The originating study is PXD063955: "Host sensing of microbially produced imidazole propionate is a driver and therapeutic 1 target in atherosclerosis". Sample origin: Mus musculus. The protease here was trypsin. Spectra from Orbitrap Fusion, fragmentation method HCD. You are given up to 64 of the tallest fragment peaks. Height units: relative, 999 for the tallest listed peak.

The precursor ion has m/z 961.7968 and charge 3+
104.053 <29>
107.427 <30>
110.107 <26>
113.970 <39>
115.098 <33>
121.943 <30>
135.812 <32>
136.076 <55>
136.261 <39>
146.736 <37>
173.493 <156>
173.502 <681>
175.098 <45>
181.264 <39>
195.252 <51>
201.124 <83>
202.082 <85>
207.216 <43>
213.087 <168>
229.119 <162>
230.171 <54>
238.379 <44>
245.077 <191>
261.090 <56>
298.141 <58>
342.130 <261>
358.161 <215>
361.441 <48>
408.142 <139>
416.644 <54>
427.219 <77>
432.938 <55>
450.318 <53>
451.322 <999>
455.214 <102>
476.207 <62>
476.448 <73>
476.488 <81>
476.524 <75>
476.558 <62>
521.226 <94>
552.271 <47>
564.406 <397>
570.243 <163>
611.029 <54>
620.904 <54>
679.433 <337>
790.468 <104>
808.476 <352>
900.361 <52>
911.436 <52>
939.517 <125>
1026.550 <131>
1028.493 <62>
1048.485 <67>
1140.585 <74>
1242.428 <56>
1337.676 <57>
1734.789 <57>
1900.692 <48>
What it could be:
  LDEYLNSPLPDEIDENSMEDIK[TMTpro]	90%
Modified residues: a TMTpro tag on K22
Formula: C118[13C]7H196N26[15N]2O47S
Precursor error: -0.6 ppm
Backbone bonds with an ion: 10 of 21
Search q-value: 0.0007
Peak assignments:
451.32: y1
564.41: y2
808.48: y4
679.43: y3
342.13: int. PDE
358.16: b3
245.08: int. DE
213.09: int. PD
570.24: int. PDEID
229.12: b2
408.14: int. DEY
1026.55: y6
939.52: y5
790.47: y4-H2O
455.21: int. LPDE
521.23: b4
202.08: int. NS
201.12: a2
1140.59: y7
1028.49: b9-NH3
261.09: int. ME
136.08: imm Y
552.27: int. PLPDE
104.05: imm M